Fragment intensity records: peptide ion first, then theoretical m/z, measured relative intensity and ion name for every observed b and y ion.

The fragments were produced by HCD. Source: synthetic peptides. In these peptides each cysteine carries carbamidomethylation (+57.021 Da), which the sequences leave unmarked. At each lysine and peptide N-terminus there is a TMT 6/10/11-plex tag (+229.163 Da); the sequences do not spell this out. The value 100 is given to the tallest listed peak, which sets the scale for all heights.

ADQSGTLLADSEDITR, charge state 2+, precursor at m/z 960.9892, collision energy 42
175.119 (75) y1; 276.167 (17) y2; 301.207 (38) b1; 389.251 (86) y3; 416.234 (100) b2; 504.278 (24) y4; 544.293 (24) b3; 633.320 (3) y5; 688.346 (15) b5; 689.346 (3) y13++
720.352 (67) y6; 789.394 (35) b6; 835.379 (5) y7; 902.478 (23) b7; 906.416 (6) y8; 1015.562 (8) b8; 1019.500 (5) y9; 1086.599 (2) b9; 1132.584 (3) y10; 1201.626 (4) b10
1233.632 (1) y11; 1290.654 (3) y12; 1377.686 (3) y13; 1505.744 (3) y14; 1532.728 (1) b13; 1620.771 (1) y15

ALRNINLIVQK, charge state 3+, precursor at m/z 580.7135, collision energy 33
252.671 (3) y2++; 285.700 (7) b3++; 301.207 (3) b1; 302.205 (8) y3++; 342.721 (9) b4++; 358.747 (2) y4++; 376.276 (35) y1; 399.263 (4) b5++; 414.291 (2) b2; 456.285 (26) b6++
504.334 (67) y2; 512.827 (57) b7++; 569.369 (100) b8++; 603.403 (91) y3; 618.903 (44) b9++; 663.925 (1) y9++; 682.932 (14) b10++; 684.435 (1) b4; 716.487 (23) y4; 720.467 (4) y10++
797.519 (1) b5; 829.571 (5) y5; 911.562 (4) b6; 943.614 (2) y6; 1024.646 (6) b7; 1056.698 (2) y7; 1137.731 (6) b8; 1236.799 (4) b9

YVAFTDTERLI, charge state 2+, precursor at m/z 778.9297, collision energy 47
132.102 (3) y1; 245.186 (9) y2; 393.234 (100) b1; 401.287 (26) y3; 492.302 (57) b2; 530.330 (8) y4; 563.339 (70) b3; 631.377 (34) y5; 710.407 (23) b4; 746.404 (4) y6
811.455 (4) b5; 847.452 (2) y7; 926.482 (18) b6; 1065.557 (2) y9; 1164.626 (3) y10

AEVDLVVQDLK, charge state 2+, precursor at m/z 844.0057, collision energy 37
301.207 (20) b1; 376.276 (36) y1; 430.250 (47) b2; 489.360 (71) y2; 529.318 (16) b3; 604.387 (17) y3; 644.345 (100) b4; 732.445 (24) y4; 757.429 (57) b5; 831.514 (29) y5
856.498 (55) b6; 930.582 (13) y6; 955.566 (22) b7; 1043.666 (18) y7; 1083.625 (7) b8; 1158.693 (10) y8; 1198.652 (29) b9; 1257.762 (6) y9; 1311.736 (3) b10; 1386.804 (4) y10

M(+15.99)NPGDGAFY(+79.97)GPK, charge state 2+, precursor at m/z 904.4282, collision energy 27
376.276 (13) y1; 377.206 (20) b1; 473.328 (18) y2; 491.249 (43) b2; 530.350 (27) y3; 645.323 (4) b4; 659.308 (5) y10++; 760.350 (97) b5; 773.380 (11) y4; 888.408 (12) b7
920.448 (16) y5; 991.485 (4) y6; 1035.477 (6) b8; 1048.507 (100) y7; 1220.555 (4) y9; 1278.506 (6) b9; 1317.608 (32) y10; 1431.651 (4) y11

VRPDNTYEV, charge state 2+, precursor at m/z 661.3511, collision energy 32
118.086 (4) y1; 247.129 (5) y2; 329.239 (3) b1; 349.213 (67) b4++; 406.235 (8) b5++; 410.192 (4) y3; 456.759 (18) b6++; 485.340 (7) b2; 538.290 (38) b7++; 602.812 (100) b8++
625.283 (2) y5; 697.419 (7) b4; 811.462 (2) b5; 837.362 (2) y7; 912.510 (8) b6; 993.464 (2) y8; 1075.573 (11) b7; 1204.616 (4) b8

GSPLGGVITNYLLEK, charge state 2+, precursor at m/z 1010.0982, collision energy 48
287.192 (67) b1; 374.224 (100) b2; 376.276 (57) y1; 471.276 (7) b3; 505.318 (26) y2; 584.361 (26) b4; 618.402 (20) y3; 641.382 (35) b5; 698.403 (85) b6; 731.486 (7) y4
797.472 (42) b7; 894.550 (5) y5; 910.556 (12) b8; 1008.593 (2) y6; 1011.604 (4) b9; 1109.640 (2) y7; 1125.646 (9) b10; 1288.710 (1) b11

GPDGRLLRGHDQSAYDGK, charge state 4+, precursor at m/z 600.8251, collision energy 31
356.701 (2) b5++; 433.297 (9) y2; 468.595 (19) b11+++; 499.271 (50) b3; 548.324 (6) y3; 563.971 (4) b14+++; 618.325 (2) b15+++; 634.676 (100) y15+++; 656.668 (7) b16+++; 711.387 (2) y4
997.515 (2) y7

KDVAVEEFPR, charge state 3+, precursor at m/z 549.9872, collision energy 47
175.119 (33) y1; 210.124 (2) y3++; 272.172 (23) y2; 294.218 (5) b1++; 351.731 (100) b2++; 401.265 (28) b3++; 419.240 (17) y3; 436.784 (47) b4++; 486.318 (13) b5++; 531.267 (1) y9++
548.283 (6) y4; 550.839 (9) b6++; 587.428 (2) b1; 615.361 (2) b7++; 677.325 (3) y5; 702.455 (7) b2; 776.394 (3) y6; 801.523 (3) b3; 847.431 (3) y7; 872.561 (3) b4
946.499 (7) y8; 971.629 (1) b5; 1061.526 (2) y9; 1100.672 (1) b6

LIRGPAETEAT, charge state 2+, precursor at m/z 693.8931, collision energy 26
120.066 (5) y1; 191.103 (5) y2; 343.254 (6) b1; 456.338 (3) b2; 483.800 (17) b7++; 534.324 (7) b8++; 598.845 (82) b9++; 612.439 (5) b3; 634.364 (100) b10++; 775.347 (4) y8
837.551 (3) b6; 966.593 (6) b7; 1044.532 (10) y10; 1067.641 (5) b8; 1196.684 (8) b9; 1267.721 (6) b10

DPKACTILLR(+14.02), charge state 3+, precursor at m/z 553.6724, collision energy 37
189.135 (35) y1; 302.219 (2) y2; 345.197 (55) b1; 400.258 (4) b3++; 415.303 (2) y3; 435.776 (5) b4++; 515.791 (5) b5++; 528.387 (2) y4; 566.315 (24) b6++; 622.857 (28) b7++
629.434 (2) y5; 657.910 (100) y9++; 679.399 (26) b8++; 735.941 (6) b9++; 789.465 (2) y6; 860.502 (4) y7